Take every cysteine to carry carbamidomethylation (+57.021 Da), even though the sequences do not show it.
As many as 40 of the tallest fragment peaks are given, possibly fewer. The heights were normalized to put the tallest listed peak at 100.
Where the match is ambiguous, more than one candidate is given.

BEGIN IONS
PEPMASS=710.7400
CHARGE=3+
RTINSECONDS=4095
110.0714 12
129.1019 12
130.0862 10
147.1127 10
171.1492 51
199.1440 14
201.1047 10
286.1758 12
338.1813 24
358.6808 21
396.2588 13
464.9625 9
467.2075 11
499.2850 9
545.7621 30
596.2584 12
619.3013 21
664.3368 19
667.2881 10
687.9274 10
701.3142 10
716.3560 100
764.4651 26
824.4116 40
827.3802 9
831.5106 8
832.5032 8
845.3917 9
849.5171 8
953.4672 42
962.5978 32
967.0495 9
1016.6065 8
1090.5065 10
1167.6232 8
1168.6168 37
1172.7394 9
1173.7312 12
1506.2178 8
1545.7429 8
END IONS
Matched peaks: 716.3560 is y7; 171.1492 is a2; 1168.6168 is y11; 962.5978 is b9; 338.1813 is int. LSH; 358.6808 is y7^2+; 619.3013 is y6; 199.1440 is b2; 110.0714 is immonium H; 129.1019 is y1-H2O; 286.1758 is b3; 147.1127 is y1; 130.0862 is y1-NH3; 1172.7394 is b11; 845.3917 is y8; 827.3802 is y8-H2O; 831.5106 is b8-H2O; 849.5171 is b8
Possible sequences:
* VVSLLLSHLPLLQ[Deamidated]PGNTEAK (prob. 90%)
PTMs: deamidation on Q13 | Formula: C97H164N24O29 | Explained intensity: 55% | Bonds covered: 9 of 19 | Organism: Homo sapiens | Neutral mass: 2129.198 Da

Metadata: Biological source: Homo sapiens. The proteins had been digested by trypsin. Peptide fragmentation: HCD.